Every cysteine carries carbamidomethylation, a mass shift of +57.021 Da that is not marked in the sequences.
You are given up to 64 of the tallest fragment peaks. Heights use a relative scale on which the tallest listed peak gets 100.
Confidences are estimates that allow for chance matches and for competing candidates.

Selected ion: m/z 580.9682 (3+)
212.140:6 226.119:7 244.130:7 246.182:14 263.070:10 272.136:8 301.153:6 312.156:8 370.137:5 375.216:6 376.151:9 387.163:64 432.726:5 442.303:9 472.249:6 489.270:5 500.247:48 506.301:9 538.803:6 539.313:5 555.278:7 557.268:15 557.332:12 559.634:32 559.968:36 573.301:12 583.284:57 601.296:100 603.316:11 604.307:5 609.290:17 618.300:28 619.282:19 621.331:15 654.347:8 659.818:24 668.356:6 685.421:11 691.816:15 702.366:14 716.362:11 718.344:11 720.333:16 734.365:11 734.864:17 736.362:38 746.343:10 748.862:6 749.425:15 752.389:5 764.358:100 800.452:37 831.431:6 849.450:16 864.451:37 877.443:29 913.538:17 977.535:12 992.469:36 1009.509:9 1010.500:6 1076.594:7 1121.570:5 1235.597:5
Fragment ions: 246.182 = y2, 506.301 = y4, 621.331 = y5, 749.425 = y6, 375.216 = y6^2, 864.451 = y7, 432.726 = y7^2, 977.535 = y8, 489.270 = y8^2, 272.136 = b2, 387.163 = b3, 500.247 = b4, 601.296 = b5, 301.153 = b5^2, 764.358 = b6, 877.443 = b7, 992.469 = b8, 1235.597 = b10, 618.300 = b10^2, 691.816 = b11^2, 442.303 = y4-CH4SO, 557.332 = y5-CH4SO, 603.316 = y5-H2O, 604.307 = y5-NH3, 685.421 = y6-CH4SO, 800.452 = y7-CH4SO, 913.538 = y8-CH4SO, 1076.594 = y9-CH4SO, 370.137 = b3-NH3, 583.284 = b5-H2O, 746.343 = b6-H2O, 609.290 = b10-H2O^2, 472.249 = a4, 573.301 = a5, 736.362 = a6, 849.450 = a7, 559.634 = parent-CH4SO^3, 244.130 = internal-DK, 263.070 = internal-DM[Oxidation], 376.151 = internal-DM[Oxidation]L, 559.968 = parent-CH4SO^3 isotope
Peptide call: RDDLTYLDKDM[Oxidation]LVK, probability 99%
Modified residues: oxidation on M11
Elemental formula: C75H125N19O26S
Calculated monoisotopic mass: 1739.8764 Da
Precursor mass error: +3.7 ppm
Explained intensity: 80%
Order taken from the database: R1-D2, V13-K14

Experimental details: Taxon: Galleria mellonella. Sample conditions: material: saliva; time: larva; medium: beeswax. Protease: trypsin. These spectra were measured on Q Exactive HF.